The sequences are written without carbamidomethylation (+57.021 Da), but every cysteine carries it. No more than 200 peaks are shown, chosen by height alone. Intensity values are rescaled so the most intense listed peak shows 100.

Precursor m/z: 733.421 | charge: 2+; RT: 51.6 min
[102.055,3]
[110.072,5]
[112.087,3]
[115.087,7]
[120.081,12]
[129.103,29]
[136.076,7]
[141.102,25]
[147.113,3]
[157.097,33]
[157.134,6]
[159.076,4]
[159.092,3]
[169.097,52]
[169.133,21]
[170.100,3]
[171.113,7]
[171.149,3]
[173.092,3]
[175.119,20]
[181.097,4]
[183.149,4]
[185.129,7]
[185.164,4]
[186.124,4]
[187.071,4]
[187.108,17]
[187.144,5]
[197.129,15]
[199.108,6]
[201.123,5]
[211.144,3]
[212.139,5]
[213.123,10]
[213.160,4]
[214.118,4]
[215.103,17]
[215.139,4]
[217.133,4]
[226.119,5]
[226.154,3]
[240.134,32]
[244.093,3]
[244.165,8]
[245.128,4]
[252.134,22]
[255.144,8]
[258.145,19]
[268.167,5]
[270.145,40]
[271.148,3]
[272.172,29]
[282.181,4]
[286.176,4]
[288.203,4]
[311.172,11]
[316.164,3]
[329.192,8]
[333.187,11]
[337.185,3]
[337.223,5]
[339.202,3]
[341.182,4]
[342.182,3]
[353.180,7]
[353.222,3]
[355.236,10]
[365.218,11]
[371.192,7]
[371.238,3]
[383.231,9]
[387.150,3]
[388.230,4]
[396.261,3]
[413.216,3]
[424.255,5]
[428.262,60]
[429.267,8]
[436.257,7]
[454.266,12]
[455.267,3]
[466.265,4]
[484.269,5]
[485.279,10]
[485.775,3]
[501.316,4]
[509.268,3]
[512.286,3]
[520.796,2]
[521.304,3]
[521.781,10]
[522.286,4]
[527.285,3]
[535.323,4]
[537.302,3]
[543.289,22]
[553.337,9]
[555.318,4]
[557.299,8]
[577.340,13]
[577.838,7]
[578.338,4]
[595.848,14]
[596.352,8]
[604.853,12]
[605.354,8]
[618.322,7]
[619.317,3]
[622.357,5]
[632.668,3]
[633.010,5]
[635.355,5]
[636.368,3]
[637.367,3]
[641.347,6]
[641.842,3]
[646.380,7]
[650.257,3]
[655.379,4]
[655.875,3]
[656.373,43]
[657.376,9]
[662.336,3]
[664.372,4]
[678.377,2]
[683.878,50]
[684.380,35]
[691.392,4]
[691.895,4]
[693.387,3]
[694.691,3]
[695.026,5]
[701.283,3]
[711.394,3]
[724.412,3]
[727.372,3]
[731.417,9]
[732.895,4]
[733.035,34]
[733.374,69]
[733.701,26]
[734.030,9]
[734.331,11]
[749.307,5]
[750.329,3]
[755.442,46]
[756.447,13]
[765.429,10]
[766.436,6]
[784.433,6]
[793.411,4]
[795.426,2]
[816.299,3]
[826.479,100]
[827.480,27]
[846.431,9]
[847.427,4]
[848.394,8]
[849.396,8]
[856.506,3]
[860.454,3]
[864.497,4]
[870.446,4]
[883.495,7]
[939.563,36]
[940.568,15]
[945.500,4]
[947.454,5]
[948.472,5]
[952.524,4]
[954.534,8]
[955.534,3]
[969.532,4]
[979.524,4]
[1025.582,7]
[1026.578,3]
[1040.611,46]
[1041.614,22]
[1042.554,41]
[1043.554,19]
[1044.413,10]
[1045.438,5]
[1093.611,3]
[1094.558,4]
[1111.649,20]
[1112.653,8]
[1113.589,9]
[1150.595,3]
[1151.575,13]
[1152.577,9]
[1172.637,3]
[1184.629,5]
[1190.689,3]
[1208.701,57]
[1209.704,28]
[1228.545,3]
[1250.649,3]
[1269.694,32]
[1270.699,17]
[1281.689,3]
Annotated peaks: 175.119 (y1) | 272.172 (y2) | 371.238 (y3) | 428.262 (y4) | 543.289 (y5) | 656.373 (y6) | 755.442 (y7) | 826.479 (y8) | 939.563 (y9) | 1040.611 (y10) | 1111.649 (y11) | 1208.701 (y12) | 604.853 (y12++) | 655.379 (y13++) | 157.097 (b2) | 258.145 (b3) | 527.285 (b6) | 255.144 (y2-NH3) | 1190.689 (y12-H2O) | 595.848 (y12-H2O++) | 240.134 (b3-H2O) | 337.185 (b4-H2O) | 509.268 (b6-H2O) | 622.357 (b7-H2O) | 693.387 (b8-H2O) | 129.103 (a2) | 724.412 (parent-H2O++) | 141.102 (int(PA-CO)) | 169.097 (int(PA)) | 169.133 (int(VP-CO)) | 171.113 (int(AV)) | 173.092 (int(AT)) | 181.097 (int(TP-H2O)) | 185.164 (int(VI-CO)) | 187.144 (int(TI-CO)) | 197.129 (int(VP)) | 199.108 (int(TP)) | 201.123 (int(VT)) | 213.160 (int(VI)) | 215.139 (int(TI)) | 252.134 (int(TPA-H2O)) | 268.167 (int(ATI-H2O)) | 270.145 (int(TPA)) | 286.176 (int(ATI)) | 371.192 (int(TPAT)) | 383.231 (int(PATI)) | 454.266 (int(PATIA)) | 553.337 (int(PATIAV)) | 112.087 (imm(R-NH3)) | 170.100 (int(PA) iso1) | 271.148 (int(TPA) iso1) | 429.267 (y4 iso1) | 455.267 (int(PATIA) iso1) | 596.352 (y12-H2O++ iso1) | 605.354 (y12++ iso1) | 655.875 (y13++ iso1) | 657.376 (y6 iso1) | 756.447 (y7 iso1) | 827.480 (y8 iso1) | 940.568 (y9 iso1) | 1041.614 (y10 iso1) | 1112.653 (y11 iso1) | 1209.704 (y12 iso1)
Candidates, best first:
* GVTPATIAVIDGVPR	very strong
Elemental formula: C65H112N18O20
Cleavages seen: 13 of 14
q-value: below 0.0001
Protein match: Pseudouridine-5'-phosphate glycosidase (psuG, Q0RBB8)
Taxon: Frankia alni
Precursor neutral mass: 1464.827 Da
Order not fixed by the main ion series: G1-V2
Probably co-isolated: ALPAAPVDLGIDGTR (2+), giving 185.129 (b2) | 282.181 (b3) | 333.187 (y3) | 353.222 (b4) | 424.255 (b5) | 618.322 (y6) | 846.431 (y8) | 945.500 (y9) | 1042.554 (y10) | 1113.589 (y11) | 1184.629 (y12) | 1281.689 (y13)

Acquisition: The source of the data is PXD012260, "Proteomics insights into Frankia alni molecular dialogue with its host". Sampled organism(s): Frankia alni ACN14a. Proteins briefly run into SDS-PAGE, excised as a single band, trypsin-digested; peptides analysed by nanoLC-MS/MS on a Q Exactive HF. Conditions of this sample: strain: ACN14a. Cleavage enzyme: trypsin.